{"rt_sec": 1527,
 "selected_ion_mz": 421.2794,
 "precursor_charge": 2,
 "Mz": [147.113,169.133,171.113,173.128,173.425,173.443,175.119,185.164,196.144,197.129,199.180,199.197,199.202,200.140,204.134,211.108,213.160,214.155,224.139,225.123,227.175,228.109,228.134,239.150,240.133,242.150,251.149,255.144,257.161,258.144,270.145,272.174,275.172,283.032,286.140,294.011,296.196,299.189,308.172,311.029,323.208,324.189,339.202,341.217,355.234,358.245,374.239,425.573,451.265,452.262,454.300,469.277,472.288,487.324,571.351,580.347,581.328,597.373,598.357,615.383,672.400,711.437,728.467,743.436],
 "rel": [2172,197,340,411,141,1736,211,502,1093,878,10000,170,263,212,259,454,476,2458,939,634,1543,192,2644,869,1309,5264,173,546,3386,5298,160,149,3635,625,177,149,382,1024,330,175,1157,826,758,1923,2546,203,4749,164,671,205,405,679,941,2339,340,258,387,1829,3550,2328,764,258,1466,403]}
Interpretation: LLQIVQK
Confidence: secure
Elemental formula: C39H72N10O10 | Calculated mass: 840.5433 Da | Cleavages seen: 6 of 6 | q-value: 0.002 | Source protein: Cell division protein FtsZ (ftsZ, Q182X9) | Protein's organism: Clostridioides difficile
Assignments:
147.113 → y1
275.172 → y2
374.239 → y3
487.324 → y4
615.383 → y5
728.467 → y6
227.175 → b2
355.234 → b3
257.161 → y2-H2O
258.144 → y2-NH3
598.357 → y5-NH3
711.437 → y6-NH3
199.180 → a2
185.164 → internal IV-CO
200.140 → internal VQ-CO
213.160 → internal IV
214.155 → internal LQ-CO
228.134 → internal VQ
242.150 → internal LQ
341.217 → internal QIV
454.300 → internal LQIV
469.277 → internal QIVQ

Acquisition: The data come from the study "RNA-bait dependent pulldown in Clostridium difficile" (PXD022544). The sample material stems from Clostridioides difficile 630. Proteins were proteolysed with trypsin. Acquisition: HCD on Orbitrap Fusion.